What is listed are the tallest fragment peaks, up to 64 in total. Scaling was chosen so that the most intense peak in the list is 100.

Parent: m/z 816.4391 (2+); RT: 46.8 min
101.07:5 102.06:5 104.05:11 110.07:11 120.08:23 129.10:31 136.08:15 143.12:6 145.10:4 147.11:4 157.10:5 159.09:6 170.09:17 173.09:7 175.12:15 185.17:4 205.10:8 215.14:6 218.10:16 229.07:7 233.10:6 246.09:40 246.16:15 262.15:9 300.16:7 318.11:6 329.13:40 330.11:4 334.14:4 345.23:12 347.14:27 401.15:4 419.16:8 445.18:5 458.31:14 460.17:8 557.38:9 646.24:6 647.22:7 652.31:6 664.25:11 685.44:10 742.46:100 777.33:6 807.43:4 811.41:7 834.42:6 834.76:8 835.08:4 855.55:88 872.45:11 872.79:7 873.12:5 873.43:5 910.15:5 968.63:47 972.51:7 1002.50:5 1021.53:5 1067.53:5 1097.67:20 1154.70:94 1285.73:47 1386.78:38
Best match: NMTMGEILGQVLVAR (confidence 99%)
Mods: none | Molecular formula: C69H122N20O21S2 | Share of listed intensity explained: 75% | Backbone bonds with an ion: 13 of 14 | Source protein: Dual-specificity RNA methyltransferase RlmN (rlmN, Q727F1) | Residues: 133-147 | Organism: Nitratidesulfovibrio vulgaris | Measured neutral mass: 1630.864 Da
Fragment assignments:
101.07 5 Q immonium
102.06 5 E immonium
104.05 11 M immonium
110.07 11 unknown
120.08 23 unknown
129.10 31 unknown
136.08 15 unknown
143.12 6 unknown
145.10 4 unknown
147.11 4 unknown
157.10 5 unknown
159.09 6 unknown
170.09 17 unknown
173.09 7 unknown
175.12 15 y(1)
185.17 4 unknown
205.10 8 internal-MT-CO
215.14 6 unknown
218.10 16 a(2)
229.07 7 b(2)-NH3
233.10 6 internal-MT
246.09 40 b(2)
246.16 15 y(2)
262.15 9 unknown
300.16 7 internal-GEI
318.11 6 internal-MGE
329.13 40 b(3)-H2O
330.11 4 b(3)-NH3
334.14 4 unknown
345.23 12 y(3)
347.14 27 b(3)
401.15 4 unknown
419.16 8 internal-TMGE
445.18 5 unknown
458.31 14 y(4)
460.17 8 b(4)-H2O
557.38 9 y(5)
646.24 6 b(6)-H2O
647.22 7 b(6)-NH3
652.31 6 unknown
664.25 11 b(6)
685.44 10 y(6)
742.46 100 y(7)
777.33 6 b(7)
807.43 4 precursor-H2O++
811.41 7 unknown
834.42 6 unknown
834.76 8 unknown
835.08 4 unknown
855.55 88 y(8)
872.45 11 unknown
872.79 7 unknown
873.12 5 unknown
873.43 5 unknown
910.15 5 unknown
968.63 47 y(9)
972.51 7 unknown
1002.50 5 unknown
1021.53 5 unknown
1067.53 5 unknown
1097.67 20 y(10)
1154.70 94 y(11)
1285.73 47 y(12)
1386.78 38 y(13)

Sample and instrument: Species in the dataset: Nitratidesulfovibrio vulgaris str. Hildenborough and Methanococcus maripaludis S2. Sample details: material: whole cells; medium: CCMA medium, anaerobic, 37 °C; time: stationary phase. The sample was digested using trypsin. The fragmentation method was HCD, and the measurements were made on Orbitrap Exploris 480.